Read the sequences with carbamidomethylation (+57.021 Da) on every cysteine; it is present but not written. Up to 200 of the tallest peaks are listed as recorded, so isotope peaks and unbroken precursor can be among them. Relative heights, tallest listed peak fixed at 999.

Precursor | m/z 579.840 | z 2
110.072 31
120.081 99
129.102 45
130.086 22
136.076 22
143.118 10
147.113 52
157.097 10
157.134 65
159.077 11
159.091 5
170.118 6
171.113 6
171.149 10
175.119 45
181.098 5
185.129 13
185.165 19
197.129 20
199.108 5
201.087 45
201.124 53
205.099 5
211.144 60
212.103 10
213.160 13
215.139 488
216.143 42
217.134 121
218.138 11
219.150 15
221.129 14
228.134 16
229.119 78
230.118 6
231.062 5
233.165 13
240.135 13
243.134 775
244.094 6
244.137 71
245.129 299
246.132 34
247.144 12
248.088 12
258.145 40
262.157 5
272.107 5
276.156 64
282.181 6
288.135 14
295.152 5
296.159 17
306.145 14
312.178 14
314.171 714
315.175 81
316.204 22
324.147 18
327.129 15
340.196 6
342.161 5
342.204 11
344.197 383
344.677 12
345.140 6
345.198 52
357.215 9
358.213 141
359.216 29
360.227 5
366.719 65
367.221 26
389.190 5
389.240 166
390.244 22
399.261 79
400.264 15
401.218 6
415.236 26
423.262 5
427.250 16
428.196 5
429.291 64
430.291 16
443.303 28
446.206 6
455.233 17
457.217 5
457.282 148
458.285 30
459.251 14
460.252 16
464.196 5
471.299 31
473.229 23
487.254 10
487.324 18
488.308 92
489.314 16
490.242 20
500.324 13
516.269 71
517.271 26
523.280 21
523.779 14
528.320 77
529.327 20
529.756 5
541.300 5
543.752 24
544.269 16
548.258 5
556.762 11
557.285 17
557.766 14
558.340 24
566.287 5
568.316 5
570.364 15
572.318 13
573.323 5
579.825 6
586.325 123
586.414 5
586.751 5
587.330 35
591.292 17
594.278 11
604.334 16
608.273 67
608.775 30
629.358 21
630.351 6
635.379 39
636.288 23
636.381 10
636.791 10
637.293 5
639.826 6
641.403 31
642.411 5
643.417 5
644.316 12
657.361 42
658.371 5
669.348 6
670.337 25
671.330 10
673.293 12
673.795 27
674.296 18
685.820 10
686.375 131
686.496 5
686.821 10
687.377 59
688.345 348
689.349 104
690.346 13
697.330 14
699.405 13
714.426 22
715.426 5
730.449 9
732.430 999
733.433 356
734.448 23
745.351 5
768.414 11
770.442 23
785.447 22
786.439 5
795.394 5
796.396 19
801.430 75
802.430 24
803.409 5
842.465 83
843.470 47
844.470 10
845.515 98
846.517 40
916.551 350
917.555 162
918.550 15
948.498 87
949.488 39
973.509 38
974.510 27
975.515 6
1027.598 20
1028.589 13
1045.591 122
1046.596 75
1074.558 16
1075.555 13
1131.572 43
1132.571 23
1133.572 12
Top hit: IEAIPFVIEK
P(correct): 90%
Competing matches: none
Calculated mass: 1157.6696 Da | Backbone bonds with an ion: 9 of 9 | Protein: 2-hydroxyacyl-CoA lyase 1 (HACL1, Q9UJ83) | Protein positions: 144-153 | Taxon: Homo sapiens | Measured neutral mass: 1157.665 Da | Residues the ladder does not order: none
Fragment matches: imm. F = 120.081 | y1-H2O = 129.102 | y1-NH3 = 130.086 | y1 = 147.113 | int AI-CO = 157.134 | int AI = 185.129 | int VI-CO = 185.165 | int EA = 201.087 | int IP = 211.144 | int VI = 213.160 | a2 = 215.139 | a2 13C = 216.143 | int PF-CO = 217.134 | int PF-CO 13C = 218.138 | int FV-CO = 219.150 | b2 = 243.134 | b2 13C = 244.137 | int PF = 245.129 | int PF 13C = 246.132 | int FV = 247.144 | y2-H2O = 258.145 | y2 = 276.156 | int AIP = 282.181 | b3-H2O = 296.159 | b3 = 314.171 | b3 13C = 315.175 | int VIE = 342.204 | int PFV = 344.197 | int PFV 13C = 345.198 | int IPF = 358.213 | int IPF 13C = 359.216 | int FVI = 360.227 | y6 2+ = 366.719 | y6 2+ 13C = 367.221 | y3 = 389.240 | y3 13C = 390.244 | y7 2+ = 423.262 | int IPFV = 457.282 | int IPFV 13C = 458.285 | y4 = 488.308 | y4 13C = 489.314 | int PFVIE = 586.325 | int PFVIE 13C = 587.330 | y5 = 635.379 | y5 13C = 636.381 | y6-H2O = 714.426 | y6-H2O 13C = 715.426 | y6 = 732.430 | y6 13C = 733.433 | b7 = 770.442 | y7 = 845.515 | y7 13C = 846.517 | y8 = 916.551 | y8 13C = 917.555 | y8 13C2 = 918.550 | y9 = 1045.591 | y9 13C = 1046.596

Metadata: Source species: Homo sapiens. Method used for fragmentation: HCD.